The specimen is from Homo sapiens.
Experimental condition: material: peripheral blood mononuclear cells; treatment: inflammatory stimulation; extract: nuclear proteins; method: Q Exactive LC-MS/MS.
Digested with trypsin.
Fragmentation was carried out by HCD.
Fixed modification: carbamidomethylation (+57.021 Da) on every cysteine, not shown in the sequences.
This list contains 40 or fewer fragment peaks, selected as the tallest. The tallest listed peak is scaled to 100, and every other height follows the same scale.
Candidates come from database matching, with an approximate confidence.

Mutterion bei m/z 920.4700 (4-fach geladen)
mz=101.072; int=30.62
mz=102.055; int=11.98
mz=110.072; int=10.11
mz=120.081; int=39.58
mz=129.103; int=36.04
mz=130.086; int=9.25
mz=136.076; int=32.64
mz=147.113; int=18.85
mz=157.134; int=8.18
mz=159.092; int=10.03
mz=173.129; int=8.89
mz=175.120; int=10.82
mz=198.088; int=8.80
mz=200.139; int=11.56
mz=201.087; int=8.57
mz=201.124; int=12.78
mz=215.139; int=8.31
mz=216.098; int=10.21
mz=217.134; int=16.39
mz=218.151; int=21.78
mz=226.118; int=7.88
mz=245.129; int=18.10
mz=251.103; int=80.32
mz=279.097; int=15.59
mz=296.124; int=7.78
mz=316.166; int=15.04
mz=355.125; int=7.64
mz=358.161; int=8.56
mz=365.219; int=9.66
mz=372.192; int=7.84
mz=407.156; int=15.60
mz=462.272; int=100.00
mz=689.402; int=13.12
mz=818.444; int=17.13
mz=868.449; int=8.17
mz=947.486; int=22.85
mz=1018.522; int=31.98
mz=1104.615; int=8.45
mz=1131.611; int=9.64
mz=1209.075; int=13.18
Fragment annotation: {"y1": 147.113, "y2": 218.151, "y3": 365.219, "y4": 462.272, "y6": 689.402, "y7": 818.444, "y8": 947.486, "y9": 1018.522, "y10": 1131.611, "b2": 279.097, "b3": 407.156, "y1-H2O": 129.103, "y1-NH3": 130.086, "y2-H2O": 200.139, "y2-NH3": 201.124, "b21-H2O++": 1209.075, "a2": 251.103, "int. QS-H2O": 198.088, "int. AE": 201.087, "int. LT": 215.139, "int. QS": 216.098, "int. PF-CO": 217.134, "int. PF": 245.129, "int. PFA": 316.166, "int. LED": 358.161, "immonium Q": 101.072, "immonium E": 102.055, "immonium H": 110.072, "immonium F": 120.081, "immonium Y": 136.076}
Candidate peptides: {"DYQSSLEDLTFNSKPHINMLTILAEENLPFAK": 0.90}
Mass error: +6.0 ppm
Share of listed intensity explained: 88%
Neutral mass: 3677.851 Da